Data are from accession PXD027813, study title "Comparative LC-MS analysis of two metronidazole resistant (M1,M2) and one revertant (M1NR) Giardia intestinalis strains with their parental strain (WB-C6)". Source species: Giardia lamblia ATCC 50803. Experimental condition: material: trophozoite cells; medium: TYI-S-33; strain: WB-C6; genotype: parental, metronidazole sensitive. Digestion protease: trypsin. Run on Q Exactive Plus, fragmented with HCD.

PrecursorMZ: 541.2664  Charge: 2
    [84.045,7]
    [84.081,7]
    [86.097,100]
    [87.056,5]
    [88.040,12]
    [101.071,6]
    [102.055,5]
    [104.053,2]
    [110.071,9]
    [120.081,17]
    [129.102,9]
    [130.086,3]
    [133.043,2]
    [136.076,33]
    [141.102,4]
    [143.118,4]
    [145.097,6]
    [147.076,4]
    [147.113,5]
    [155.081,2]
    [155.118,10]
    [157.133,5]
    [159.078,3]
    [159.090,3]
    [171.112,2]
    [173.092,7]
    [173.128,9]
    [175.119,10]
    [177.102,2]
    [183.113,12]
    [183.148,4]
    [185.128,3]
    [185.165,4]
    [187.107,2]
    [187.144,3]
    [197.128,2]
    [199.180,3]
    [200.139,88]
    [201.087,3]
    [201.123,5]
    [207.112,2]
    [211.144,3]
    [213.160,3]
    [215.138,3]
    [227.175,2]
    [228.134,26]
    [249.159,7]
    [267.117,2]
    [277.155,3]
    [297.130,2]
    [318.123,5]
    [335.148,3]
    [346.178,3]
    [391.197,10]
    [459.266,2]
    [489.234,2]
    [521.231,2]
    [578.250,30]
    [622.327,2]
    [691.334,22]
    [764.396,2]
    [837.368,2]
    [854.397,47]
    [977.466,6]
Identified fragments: 175.119 is y1 +R, 335.148 is y2 +C[Carbamidomethyl], 521.231 is y3 +W, 578.250 is y4 +G, 691.334 is y5 +L, 854.397 is y6 +Y, 228.134 is b2 +NI, 391.197 is b3 +Y, 318.123 is y2-NH3, 837.368 is y6-NH3, 87.056 is a1, 200.139 is a2, 143.118 is LG-CO internal, 171.112 is LG internal, 249.159 is IY-CO internal, 277.155 is IY internal, 86.097 is immonium L/I, 133.043 is immonium C(cam), 136.076 is immonium Y, 159.090 is immonium W
Leading candidate: NIYLGWC[Carbamidomethyl]R
Probability: 99%
Runners-up: -
Chemical formula: C49H72N14O12S
Monoisotopic mass: 1080.5175 Da
Matched intensity: 66%
Backbone bonds with an ion: 6 of 7
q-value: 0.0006
Observed mass: 1080.518 Da